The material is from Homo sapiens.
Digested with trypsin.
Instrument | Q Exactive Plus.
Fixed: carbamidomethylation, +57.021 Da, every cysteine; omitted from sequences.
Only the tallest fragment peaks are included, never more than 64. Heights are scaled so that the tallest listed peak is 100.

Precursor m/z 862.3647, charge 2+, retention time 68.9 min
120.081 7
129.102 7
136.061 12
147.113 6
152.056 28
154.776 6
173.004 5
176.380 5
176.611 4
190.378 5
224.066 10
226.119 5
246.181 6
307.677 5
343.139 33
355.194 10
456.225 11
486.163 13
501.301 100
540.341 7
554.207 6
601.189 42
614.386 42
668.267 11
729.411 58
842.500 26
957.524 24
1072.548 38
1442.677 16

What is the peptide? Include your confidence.
LS(+79.97)S(+79.97)GFDDIDLPSAVK (99%)

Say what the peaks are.
mz,ion
120.081,imm(F)
129.102,y(1)-H2O
147.113,y(1)
246.181,y(2)
501.301,y(5)
614.386,y(6)
729.411,y(7)
842.500,y(8)
957.524,y(9)
1072.548,y(10)

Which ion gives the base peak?
m/z 501.301, ion y(5), the last 5 residues (PSAVK), charge 1+.

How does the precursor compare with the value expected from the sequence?
From the calculated m/z, 862.3650, an error of -0.4 ppm follows.

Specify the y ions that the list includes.
y1, y2, y5, y6, y7, y8, y9 and y10.